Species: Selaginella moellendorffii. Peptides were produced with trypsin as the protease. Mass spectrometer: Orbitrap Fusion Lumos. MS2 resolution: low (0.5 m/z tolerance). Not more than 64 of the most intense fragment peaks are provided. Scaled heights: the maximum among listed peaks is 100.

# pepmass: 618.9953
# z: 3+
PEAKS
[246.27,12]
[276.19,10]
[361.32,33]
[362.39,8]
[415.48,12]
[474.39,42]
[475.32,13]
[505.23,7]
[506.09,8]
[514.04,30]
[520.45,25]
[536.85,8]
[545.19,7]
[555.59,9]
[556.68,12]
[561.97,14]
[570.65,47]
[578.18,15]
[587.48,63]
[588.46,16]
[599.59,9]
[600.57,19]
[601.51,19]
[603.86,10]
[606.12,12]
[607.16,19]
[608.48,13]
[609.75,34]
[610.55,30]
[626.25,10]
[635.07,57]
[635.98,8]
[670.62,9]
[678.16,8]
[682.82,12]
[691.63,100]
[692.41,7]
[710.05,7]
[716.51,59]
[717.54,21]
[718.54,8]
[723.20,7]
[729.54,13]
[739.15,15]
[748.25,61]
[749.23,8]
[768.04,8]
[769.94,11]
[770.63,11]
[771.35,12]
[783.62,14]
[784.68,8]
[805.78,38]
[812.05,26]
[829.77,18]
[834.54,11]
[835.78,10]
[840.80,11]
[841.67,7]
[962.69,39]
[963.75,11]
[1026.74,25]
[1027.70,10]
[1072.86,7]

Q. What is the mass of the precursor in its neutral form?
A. From (m/z − 1.00728) × 3 we get 1853.964 Da.

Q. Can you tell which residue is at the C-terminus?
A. The residue is arginine (R).

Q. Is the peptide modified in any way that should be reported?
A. No, there is none to report.

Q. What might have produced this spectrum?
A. YLHQQLGGELEILDAR
Confidence: almost certain, 99%

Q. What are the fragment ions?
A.
  691.63 b12++
  587.48 y5
  748.25 b13++
  716.51 y6
  635.07 b11++
  570.65 b10++
  474.39 y4
  805.78 b14++
  361.32 y3
  514.04 b9++
  1026.74 b9
  717.54 y6 isotope
  588.46 y5 isotope
  739.15 b13-H2O++
  783.62 b6
  475.32 y4 isotope
  415.48 y7++
  246.27 y2
  1027.70 b9 isotope
  362.39 y3 isotope
  536.85 y10++
  784.68 b6 isotope
  1072.86 y10

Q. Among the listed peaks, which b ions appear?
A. b6, b9, b10, b11, b12, b13 and b14.

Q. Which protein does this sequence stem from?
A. AB hydrolase-1 domain-containing protein (SELMODRAFT_149517, D8RD57), residues 228 to 243.